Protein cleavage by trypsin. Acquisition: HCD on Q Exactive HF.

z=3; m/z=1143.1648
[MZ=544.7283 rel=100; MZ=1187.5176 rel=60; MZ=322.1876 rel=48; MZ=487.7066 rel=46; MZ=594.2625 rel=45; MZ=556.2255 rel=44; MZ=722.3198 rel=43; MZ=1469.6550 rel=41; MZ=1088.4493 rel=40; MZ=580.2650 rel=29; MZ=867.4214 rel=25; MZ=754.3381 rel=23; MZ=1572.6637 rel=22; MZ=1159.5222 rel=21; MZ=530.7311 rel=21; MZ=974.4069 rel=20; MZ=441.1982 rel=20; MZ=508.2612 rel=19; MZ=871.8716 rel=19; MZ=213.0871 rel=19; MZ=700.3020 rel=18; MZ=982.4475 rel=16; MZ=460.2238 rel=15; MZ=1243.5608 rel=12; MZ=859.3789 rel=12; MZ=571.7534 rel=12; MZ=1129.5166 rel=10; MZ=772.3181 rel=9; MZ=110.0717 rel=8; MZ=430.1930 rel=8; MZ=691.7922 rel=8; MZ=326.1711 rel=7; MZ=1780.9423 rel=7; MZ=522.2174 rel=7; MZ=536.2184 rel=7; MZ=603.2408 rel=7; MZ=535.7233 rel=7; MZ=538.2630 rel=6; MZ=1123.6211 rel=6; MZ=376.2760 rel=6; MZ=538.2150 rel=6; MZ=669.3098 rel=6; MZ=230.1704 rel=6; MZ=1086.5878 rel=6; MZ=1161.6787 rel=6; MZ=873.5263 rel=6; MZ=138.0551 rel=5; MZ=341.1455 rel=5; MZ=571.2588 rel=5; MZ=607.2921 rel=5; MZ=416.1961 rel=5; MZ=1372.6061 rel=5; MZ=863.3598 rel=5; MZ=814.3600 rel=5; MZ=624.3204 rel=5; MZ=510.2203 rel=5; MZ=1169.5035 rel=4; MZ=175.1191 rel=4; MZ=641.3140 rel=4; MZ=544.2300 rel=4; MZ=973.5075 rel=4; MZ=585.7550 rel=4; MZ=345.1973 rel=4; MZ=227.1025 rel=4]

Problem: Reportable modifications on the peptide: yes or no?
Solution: Yes. What should be reported: a TMT 6/10/11-plex tag on the N-terminus.

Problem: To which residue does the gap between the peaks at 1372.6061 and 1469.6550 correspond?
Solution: The match is proline (P): gap 97.0489, residue mass 97.0528.

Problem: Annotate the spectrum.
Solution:
175.1191: y1
322.1876: y2
538.2630: y4
754.3381: y6
867.4214: y7
982.4475: y8
1129.5166: y9
1243.5608: y10
1372.6061: y11
1469.6550: y12
1572.6637: y13
345.1973: b1
460.2238: b2
607.2921: b3
722.3198: b4
859.3789: b5
430.1930: b5(2+)
974.4069: b6
487.7066: b6(2+)
1088.4493: b7
544.7283: b7(2+)
1187.5176: b8
594.2625: b8(2+)
700.3020: b10(2+)
814.3600: b12(2+)
871.8716: b13(2+)
535.7233: b7-H2O(2+)
536.2184: b7-NH3(2+)
1169.5035: b8-H2O
585.7550: b8-NH3(2+)
691.7922: b10-NH3(2+)
863.3598: b13-NH3(2+)
1159.5222: a8
213.0871: internal-PD
227.1025: internal-PE
326.1711: internal-PDI
341.1455: internal-PEN
441.1982: internal-PDID
556.2255: internal-PDIDD
603.2408: internal-PENFD
669.3098: internal-PDIDDI
110.0717: imm(H)
230.1704: whole tag

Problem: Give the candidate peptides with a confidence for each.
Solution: [TMT6plex]-DDFDHDNVPDIDDICPENFDISETDFR
Confidence in the match: almost certain, 99%
Not ruled out: none

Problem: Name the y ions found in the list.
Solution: y1, y2, y4, y6, y7, y8, y9, y10, y11, y12 and y13.

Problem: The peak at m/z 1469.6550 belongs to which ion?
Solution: m/z 1469.6550 is assigned as y12, that is, the last 12 residues (PENFDISETDFR), charge 1+.

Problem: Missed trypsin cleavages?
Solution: Zero.